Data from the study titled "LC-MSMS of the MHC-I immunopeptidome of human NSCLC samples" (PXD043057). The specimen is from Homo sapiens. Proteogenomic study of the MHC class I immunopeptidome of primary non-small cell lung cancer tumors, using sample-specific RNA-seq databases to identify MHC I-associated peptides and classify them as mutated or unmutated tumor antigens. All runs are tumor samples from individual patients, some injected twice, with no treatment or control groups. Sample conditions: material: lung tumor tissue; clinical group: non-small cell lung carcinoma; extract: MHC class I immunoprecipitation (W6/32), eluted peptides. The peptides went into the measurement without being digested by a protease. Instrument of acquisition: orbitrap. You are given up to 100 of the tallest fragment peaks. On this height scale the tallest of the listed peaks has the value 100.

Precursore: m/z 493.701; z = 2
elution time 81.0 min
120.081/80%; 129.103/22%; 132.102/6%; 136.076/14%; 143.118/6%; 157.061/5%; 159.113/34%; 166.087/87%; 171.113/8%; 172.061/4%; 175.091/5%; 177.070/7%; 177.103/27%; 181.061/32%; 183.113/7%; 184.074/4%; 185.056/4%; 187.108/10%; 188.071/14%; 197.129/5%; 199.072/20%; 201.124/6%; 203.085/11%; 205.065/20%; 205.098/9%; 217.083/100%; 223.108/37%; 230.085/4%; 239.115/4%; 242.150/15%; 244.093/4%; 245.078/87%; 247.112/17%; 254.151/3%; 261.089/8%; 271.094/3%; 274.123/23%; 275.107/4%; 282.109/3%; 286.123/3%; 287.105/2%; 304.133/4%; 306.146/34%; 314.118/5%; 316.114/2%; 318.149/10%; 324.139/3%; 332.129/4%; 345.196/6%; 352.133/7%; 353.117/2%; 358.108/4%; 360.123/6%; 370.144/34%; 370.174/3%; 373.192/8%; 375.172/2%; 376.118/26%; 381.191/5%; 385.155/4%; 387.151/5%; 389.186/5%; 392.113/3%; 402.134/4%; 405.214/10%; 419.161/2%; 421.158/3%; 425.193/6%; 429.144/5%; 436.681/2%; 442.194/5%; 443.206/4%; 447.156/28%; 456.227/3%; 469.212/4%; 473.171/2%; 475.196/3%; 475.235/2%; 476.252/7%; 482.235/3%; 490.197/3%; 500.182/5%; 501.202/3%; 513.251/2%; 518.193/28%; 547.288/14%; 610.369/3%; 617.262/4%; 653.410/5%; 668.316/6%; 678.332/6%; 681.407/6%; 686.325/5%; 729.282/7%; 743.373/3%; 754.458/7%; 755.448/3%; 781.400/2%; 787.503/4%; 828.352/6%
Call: DEMAAVM[Oxidation]GF
ID confidence: 99%
Modifications: oxidation on M7; Theoretical neutral mass: 985.3885 Da; Explained intensity: 67%; Backbone bonds with an ion: 7 of 8; Source protein: Zinc finger matrin-type protein 2 (ZMAT2, Q96NC0)
Identified fragments:
120.081 immonium F
143.118 internal AV-CO
166.087 y1+
171.113 internal AV
175.091 internal MA-CO
177.070 internal M[Oxidation]G-CO
203.085 internal MA
205.065 internal M[Oxidation]G
205.098 y2-H2O+
217.083 a2+
223.108 y2+
242.150 internal AAV
245.078 b2+
247.112 internal VM[Oxidation]
261.089 internal EM
274.123 internal MAA
304.133 internal VM[Oxidation]G
306.146 y3-CH4SO+
314.118 internal EMA-H2O
318.149 internal AVM[Oxidation]
332.129 internal EMA
352.133 y3-H2O+
358.108 b3-H2O+
370.144 y3+
373.192 internal MAAV
375.172 internal AVM[Oxidation]G
376.118 b3+
389.186 internal AAVM[Oxidation]
405.214 y4-CH4SO+
419.161 a4+
429.144 b4-H2O+
447.156 b4+
469.212 y4+
476.252 y5-CH4SO+
490.197 a5+
500.182 b5-H2O+
518.193 b5+
547.288 y6-CH4SO+
617.262 b6+
678.332 y7-CH4SO+